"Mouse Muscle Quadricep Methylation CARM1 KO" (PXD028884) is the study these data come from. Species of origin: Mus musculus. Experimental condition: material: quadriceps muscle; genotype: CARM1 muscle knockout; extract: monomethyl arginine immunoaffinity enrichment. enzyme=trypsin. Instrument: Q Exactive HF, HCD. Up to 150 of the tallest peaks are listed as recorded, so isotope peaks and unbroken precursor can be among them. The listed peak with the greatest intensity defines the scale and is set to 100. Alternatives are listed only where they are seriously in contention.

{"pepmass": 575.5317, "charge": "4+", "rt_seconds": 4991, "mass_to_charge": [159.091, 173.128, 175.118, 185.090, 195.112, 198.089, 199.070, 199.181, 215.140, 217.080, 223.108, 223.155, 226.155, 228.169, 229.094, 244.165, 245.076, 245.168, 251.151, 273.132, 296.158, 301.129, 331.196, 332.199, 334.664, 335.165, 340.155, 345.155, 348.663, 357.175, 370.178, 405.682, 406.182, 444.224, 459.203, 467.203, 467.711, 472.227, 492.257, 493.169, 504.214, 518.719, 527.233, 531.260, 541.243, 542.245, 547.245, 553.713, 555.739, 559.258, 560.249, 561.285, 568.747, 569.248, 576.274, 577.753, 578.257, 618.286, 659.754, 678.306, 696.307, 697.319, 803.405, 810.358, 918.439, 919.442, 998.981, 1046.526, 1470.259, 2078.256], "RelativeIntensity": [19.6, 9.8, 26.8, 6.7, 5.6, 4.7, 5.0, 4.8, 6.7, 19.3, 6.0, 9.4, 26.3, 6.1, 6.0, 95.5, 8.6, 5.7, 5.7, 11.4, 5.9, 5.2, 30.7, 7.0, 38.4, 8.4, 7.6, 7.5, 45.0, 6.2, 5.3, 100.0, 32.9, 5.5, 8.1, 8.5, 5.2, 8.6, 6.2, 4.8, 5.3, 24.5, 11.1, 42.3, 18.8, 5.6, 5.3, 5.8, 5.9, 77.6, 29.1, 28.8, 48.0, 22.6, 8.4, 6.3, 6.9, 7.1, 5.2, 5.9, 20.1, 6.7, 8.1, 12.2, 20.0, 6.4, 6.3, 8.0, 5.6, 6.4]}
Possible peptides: {"[Carbamidomethyl]-RGGSGSHNWGTVKDELTESPK": "70%"}
Peak labels:
* 405.682 = b8++
* 244.165 = y2+
* 559.258 = b6+
* 568.747 = b11-H2O++
* 348.663 = b7++
* 531.260 = a6+
* 406.182 = b8++ isotope
* 331.196 = y3+
* 561.285 = y5+
* 226.155 = y2-H2O+
* 518.719 = b10-NH3++
* 569.248 = b11-H2O++ isotope
* 696.307 = b7+
* 918.439 = y8+
* 159.091 = immonium W
* 217.080 = int. ES
* 541.243 = b6-H2O+
* 810.358 = b8+
* 273.132 = int. NW-CO
* 527.233 = b10++
* 245.076 = int. DE
* 472.227 = b5+
* 803.405 = y7+
* 1046.526 = y9+
* 340.155 = b7-NH3++
* 345.155 = int. WGT
* 618.286 = b12-H2O++
* 332.199 = y3+ isotope
* 578.257 = b11++ isotope
* 185.090 = int. SP
* 215.140 = int. LT
* 919.442 = y8+ isotope
* 577.753 = b11++
* 228.169 = int. VK
* 678.306 = b7-H2O+
* 245.168 = y2+ isotope
* 542.245 = b6-H2O+ isotope
* 444.224 = int. WGTV
* 301.129 = int. NW
* 199.070 = int. ES-H2O